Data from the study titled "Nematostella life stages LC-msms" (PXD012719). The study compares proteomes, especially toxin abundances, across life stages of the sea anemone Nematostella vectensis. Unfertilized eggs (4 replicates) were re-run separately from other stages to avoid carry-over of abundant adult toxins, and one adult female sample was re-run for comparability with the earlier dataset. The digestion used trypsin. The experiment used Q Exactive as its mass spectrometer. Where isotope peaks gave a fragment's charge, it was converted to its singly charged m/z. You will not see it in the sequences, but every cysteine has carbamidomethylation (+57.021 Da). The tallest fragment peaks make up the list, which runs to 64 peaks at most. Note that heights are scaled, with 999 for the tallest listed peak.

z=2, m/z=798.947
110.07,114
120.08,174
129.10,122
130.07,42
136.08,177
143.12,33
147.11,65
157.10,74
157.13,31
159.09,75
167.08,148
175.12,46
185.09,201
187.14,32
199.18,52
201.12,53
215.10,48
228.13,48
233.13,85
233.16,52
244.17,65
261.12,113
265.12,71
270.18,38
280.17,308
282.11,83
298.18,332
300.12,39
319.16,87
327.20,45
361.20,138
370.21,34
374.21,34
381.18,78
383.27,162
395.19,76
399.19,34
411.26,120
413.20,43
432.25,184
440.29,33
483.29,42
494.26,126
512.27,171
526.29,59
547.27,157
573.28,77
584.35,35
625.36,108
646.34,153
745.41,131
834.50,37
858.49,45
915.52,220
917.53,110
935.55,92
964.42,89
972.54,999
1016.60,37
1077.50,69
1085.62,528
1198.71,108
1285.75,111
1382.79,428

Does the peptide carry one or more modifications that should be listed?
No reportable modification.

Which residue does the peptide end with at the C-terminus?
That is lysine (K).

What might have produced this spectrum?
* VDPSLIGGLVVDLGDK | 99%

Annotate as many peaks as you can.
129.10,y_1-H2O
147.11,y_1
157.10,internal-PS-CO
167.08,internal-PS-H2O
185.09,internal-PS
201.12,internal-SL
215.10,b_2
228.13,internal-IGG
270.18,internal-GLV
280.17,internal-PSL-H2O
282.11,internal-DPS-H2O
298.18,internal-PSL
300.12,internal-DPS
319.16,y_3
327.20,internal-GGLV
381.18,b_4-H2O
399.19,b_4
411.26,internal-PSLI
413.20,internal-DPSL
432.25,y_4
494.26,b_5-H2O
512.27,b_5
547.27,y_5
625.36,b_6
646.34,y_6
745.41,y_7
858.49,y_8
915.52,y_9
972.54,y_10
1085.62,y_11
1198.71,y_12
1285.75,y_13
1382.79,y_14

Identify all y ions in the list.
y1, y3, y4, y5, y6, y7, y8, y9, y10, y11, y12, y13 and y14.

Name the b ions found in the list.
b2, b4, b5 and b6.